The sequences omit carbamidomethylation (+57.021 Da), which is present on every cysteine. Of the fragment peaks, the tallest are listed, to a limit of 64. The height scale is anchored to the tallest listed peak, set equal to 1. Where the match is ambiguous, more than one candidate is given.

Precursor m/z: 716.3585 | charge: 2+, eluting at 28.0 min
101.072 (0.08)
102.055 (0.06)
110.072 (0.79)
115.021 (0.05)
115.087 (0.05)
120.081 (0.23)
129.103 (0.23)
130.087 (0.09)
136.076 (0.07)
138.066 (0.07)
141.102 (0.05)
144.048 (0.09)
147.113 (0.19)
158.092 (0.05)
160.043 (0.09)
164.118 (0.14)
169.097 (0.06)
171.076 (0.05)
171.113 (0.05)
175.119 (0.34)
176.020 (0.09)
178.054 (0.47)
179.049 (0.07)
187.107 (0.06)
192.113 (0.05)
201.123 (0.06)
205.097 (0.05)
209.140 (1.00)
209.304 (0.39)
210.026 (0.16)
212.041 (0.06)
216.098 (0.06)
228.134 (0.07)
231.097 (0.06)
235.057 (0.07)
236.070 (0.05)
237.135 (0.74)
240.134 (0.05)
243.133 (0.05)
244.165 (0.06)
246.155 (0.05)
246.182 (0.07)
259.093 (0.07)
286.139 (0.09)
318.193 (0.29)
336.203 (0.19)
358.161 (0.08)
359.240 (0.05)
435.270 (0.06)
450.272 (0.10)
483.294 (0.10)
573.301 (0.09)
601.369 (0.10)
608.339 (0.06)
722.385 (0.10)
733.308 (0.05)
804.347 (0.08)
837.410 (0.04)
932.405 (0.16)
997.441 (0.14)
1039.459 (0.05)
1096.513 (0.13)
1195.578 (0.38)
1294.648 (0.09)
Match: HVVVCDNGTGFVK, probability 0.99
PTMs: only the fixed ones
Chemical formula: C62H98N18O19S
Share of listed intensity explained: 56%
Backbone bonds with an ion: 11 of 12
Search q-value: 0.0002
Observed mass: 1430.702 Da
Order not shown by the fragments: G8-T9
Peaks accounted for: imm(H) at 110.072, imm(F) at 120.081, y1-H2O at 129.103, y1-NH3 at 130.087, y1 at 147.113, internal GF at 205.097, a2 at 209.140, internal GTG at 216.098, b2 at 237.135, y2 at 246.182, b3-H2O at 318.193, b3 at 336.203, b4 at 435.270, y4 at 450.272, y6 at 608.339, y7 at 722.385, y8 at 837.410, y9 at 997.441, b10 at 1039.459, y10 at 1096.513, y11 at 1195.578, y12 at 1294.648

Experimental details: The sample is from Macrostomum lignano. Footprint, tail tissue or PNA pull-down proteins reduced (DTT), alkylated (iodoacetamide), digested with trypsin, chymotrypsin, V8, LysC or LysN, ZipTip C18 cleanup; nano-HPLC C18 column coupled to Q Exactive. Conditions of this sample: strain: DV1; material: tail tissue; extract: deglycosylated. Protein digestion was performed with trypsin. The instrument in this experiment was Q Exactive; ions were fragmented by HCD.